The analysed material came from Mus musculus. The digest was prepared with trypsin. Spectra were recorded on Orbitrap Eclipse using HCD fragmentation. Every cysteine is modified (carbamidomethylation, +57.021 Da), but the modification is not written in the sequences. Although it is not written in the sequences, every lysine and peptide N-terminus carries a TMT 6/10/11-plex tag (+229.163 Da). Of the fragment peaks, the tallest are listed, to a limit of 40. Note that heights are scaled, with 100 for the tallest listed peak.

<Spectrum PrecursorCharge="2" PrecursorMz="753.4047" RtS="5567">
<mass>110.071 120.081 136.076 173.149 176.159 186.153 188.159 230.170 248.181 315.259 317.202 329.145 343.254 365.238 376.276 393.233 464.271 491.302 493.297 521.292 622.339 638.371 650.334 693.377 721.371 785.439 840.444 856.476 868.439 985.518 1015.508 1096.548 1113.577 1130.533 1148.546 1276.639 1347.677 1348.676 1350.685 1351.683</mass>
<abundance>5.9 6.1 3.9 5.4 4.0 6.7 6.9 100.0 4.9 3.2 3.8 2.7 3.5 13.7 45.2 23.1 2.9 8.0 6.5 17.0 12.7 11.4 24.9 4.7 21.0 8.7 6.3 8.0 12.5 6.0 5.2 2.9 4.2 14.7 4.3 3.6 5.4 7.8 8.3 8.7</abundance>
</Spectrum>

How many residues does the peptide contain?
A total of 8 residues.

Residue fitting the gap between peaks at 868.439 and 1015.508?
Gap of 147.069 observed, consistent with residue mass 147.068 for phenylalanine (F).

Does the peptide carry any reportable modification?
None to report.

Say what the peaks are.
230.170	intact tag
376.276	y1
650.334	b3
393.233	b1
721.371	b4
521.292	b2
1130.533	b7
365.238	a1
622.339	a3
868.439	b5
638.371	y3
785.439	y4
491.302	y2
856.476	y5
493.297	a2
840.444	a5
120.081	immonium F
985.518	y6
1015.508	b6
693.377	a4
1113.577	y7
136.076	immonium Y
1096.548	y7-17
329.145	int QEA

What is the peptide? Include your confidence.
YQEAFFDK
Assignment confidence: very high

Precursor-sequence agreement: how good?
Calc. m/z 753.4057, error -1.3 ppm.

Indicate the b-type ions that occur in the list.
b1, b2, b3, b4, b5, b6 and b7.

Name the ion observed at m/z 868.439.
m/z 868.439 corresponds to b5, i.e. the first 5 residues (YQEAF), charge 1+.